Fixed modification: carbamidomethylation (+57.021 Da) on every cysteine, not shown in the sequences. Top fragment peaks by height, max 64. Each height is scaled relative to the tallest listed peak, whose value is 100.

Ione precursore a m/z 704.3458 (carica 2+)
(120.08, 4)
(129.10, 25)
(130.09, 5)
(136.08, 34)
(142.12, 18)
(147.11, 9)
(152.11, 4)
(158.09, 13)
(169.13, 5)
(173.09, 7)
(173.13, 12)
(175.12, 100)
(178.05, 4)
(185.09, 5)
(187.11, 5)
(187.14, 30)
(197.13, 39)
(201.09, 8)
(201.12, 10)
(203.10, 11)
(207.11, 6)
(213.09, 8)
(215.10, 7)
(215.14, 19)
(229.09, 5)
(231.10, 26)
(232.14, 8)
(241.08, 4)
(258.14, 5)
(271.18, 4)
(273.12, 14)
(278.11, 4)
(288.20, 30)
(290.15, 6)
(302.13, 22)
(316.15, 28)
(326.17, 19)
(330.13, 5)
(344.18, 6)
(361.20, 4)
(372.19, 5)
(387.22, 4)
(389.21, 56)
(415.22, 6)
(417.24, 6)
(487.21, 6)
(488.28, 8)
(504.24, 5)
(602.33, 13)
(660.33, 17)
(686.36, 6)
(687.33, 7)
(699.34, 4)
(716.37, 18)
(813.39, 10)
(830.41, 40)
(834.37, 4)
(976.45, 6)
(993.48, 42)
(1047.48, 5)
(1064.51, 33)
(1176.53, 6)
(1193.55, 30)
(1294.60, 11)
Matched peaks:
175.12: y1
288.20: y2
417.24: y3
488.28: y4
602.33: y5
716.37: y6
830.41: y7
993.48: y8
1064.51: y9
1193.55: y10
1294.60: y11
215.14: b2
344.18: b3
415.22: b4
158.09: y1-NH3
271.18: y2-NH3
699.34: y6-NH3
813.39: y7-NH3
976.45: y8-NH3
1047.48: y9-NH3
1176.53: y10-NH3
197.13: b2-H2O
326.17: b3-H2O
187.14: a2
387.22: a4
173.09: int(EA-CO)
201.09: int(EA)
203.10: int(TE-CO)
213.09: int(TE-H2O)
229.09: int(NN)
231.10: int(TE)
278.11: int(YN)
302.13: int(TEA)
136.08: imm. Y
Match: ITEAYNNNAELR
Confidence: high, 99%
Modified residues: none
Chemical formula: C59H94N18O22
Intensity explained: 68%
Bonds covered: 11 of 11
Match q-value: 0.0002
Protein match: Membrane protein, putative (TDE_1512, Q73MJ6)
Location: 250-261
Species: Treponema denticola

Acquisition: This sample is of Treponema denticola ATCC 35405 origin. Sample conditions: strain: ATCC 35405. Enzyme: trypsin. What were the spectra measured on? Q Exactive.